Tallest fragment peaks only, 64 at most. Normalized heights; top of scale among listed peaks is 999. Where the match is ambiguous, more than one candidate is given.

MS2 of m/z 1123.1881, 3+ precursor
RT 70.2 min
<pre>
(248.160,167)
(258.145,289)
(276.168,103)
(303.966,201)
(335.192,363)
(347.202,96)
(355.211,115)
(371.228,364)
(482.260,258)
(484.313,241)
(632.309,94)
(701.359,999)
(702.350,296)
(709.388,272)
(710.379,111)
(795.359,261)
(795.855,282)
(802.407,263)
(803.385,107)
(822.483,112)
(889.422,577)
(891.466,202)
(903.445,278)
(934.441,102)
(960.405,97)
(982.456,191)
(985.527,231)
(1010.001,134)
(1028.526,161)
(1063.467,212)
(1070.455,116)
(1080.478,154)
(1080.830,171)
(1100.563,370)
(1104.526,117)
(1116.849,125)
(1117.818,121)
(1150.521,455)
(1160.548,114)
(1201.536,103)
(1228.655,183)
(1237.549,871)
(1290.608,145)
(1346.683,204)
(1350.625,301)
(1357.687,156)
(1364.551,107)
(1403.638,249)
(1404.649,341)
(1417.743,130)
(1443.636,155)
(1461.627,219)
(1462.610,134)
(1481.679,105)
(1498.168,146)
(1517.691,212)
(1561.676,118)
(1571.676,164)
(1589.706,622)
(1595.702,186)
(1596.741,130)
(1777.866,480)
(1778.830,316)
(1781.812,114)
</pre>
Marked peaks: 248.160 (y2 +TK); 335.192 (y3 +S); 482.260 (y4 +F); 709.388 (y6 +NL); 822.483 (y7 +I); 985.527 (y8 +Y); 1100.563 (y9 +D); 1228.655 (y10 +K); 1357.687 (y11 +E); 1777.866 (y14 +PYC(cam)); 889.422 (y14²⁺); 982.456 (y16²⁺ +GE); 891.466 (b8); 1028.526 (b9 +H); 1403.638 (b12 +MED); 1589.706 (b14 +GE); 795.359 (b14²⁺); 355.211 (b3-H2O); 1443.636 (b13-NH3); 1571.676 (b14-H2O); 1116.849 (prec-H2O³⁺); 795.855 (b14²⁺ 13C); 1404.649 (b12 13C)
Proposed sequence: KPFGNSLFHMEDGEPYC(cam)EKDYINLFSTK selected as M+1
Posterior probability: 0.90
Alternative assignments: none in contention
Formula: C152H220N36O47S2
Share of listed intensity explained: 41%
Protein: LIM domain-binding protein 3 (Ldb3, Q9JKS4)
Residues: 637-664
Protein's organism: Mus musculus
Observed mass: 3366.542 Da (M+1 peak)
Residues the ladder does not order: K1-F8, M10-D12, G13-E14, P15-C17, N23-L24, T27-K28

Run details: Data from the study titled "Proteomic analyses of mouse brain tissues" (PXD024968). The biological source of the sample is Mus musculus. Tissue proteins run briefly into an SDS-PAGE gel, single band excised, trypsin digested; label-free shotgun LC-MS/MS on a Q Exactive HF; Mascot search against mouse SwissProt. The peptides come from proteins digested with trypsin. Measured on Q Exactive HF (HCD).